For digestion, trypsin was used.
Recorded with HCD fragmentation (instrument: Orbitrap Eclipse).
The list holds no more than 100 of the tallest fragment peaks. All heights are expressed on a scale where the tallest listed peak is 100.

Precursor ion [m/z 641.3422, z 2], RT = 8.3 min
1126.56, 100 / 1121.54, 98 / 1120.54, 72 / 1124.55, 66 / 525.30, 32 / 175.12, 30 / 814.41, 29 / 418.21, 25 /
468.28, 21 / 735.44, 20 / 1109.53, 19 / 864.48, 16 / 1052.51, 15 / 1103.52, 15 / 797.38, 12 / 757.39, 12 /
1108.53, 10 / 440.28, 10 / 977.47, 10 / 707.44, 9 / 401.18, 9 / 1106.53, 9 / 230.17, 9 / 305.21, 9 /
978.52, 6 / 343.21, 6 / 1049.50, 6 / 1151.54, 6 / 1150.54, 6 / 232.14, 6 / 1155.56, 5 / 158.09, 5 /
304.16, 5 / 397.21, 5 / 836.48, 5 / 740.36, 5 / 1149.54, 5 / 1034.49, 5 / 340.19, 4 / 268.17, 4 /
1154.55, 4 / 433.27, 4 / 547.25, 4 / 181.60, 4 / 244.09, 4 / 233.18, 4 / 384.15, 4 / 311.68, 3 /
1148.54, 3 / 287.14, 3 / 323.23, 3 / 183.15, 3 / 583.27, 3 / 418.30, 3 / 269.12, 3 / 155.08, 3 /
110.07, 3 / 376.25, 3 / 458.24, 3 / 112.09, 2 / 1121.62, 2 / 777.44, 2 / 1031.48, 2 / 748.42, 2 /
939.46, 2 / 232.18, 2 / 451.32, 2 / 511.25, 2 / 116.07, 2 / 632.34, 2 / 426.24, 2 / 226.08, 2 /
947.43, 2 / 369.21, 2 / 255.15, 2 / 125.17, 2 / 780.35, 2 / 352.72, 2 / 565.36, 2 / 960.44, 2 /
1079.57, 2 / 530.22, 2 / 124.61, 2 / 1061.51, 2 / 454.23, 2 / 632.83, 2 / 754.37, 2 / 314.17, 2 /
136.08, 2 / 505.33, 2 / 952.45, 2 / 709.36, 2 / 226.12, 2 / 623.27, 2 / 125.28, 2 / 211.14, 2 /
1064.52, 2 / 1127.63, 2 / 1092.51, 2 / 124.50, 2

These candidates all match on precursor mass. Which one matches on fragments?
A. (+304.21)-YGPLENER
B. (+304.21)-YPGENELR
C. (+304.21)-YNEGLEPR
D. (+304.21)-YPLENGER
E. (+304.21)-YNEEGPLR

A fits best. Matches among the b and y ions: 11 for A, 3 for B, 3 for C, 5 for D and 3 for E.

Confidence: 99%
Interpreted peaks:
- y1, 175.12
- y2, 304.16
- y3, 418.21
- y4, 547.25
- y6, 757.39
- y7, 814.41
- b1, 468.28
- b2, 525.30
- b4, 735.44
- b5, 864.48
- b6, 978.52
- y1-NH3, 158.09
- y2-NH3, 287.14
- y3-NH3, 401.18
- y4-NH3, 530.22
- y6-NH3, 740.36
- y7-NH3, 797.38
- a1, 440.28
- a4, 707.44
- a5, 836.48
- precursor-H2O^2, 632.34
- precursor-NH3^2, 632.83
- internal GPL, 268.17
- internal PLE, 340.19
- internal GPLE, 397.21
- internal PLEN, 454.23
- internal PLENE, 583.27
- immonium R-NH3, 112.09
- immonium Y, 136.08
- cleaved tag, 305.21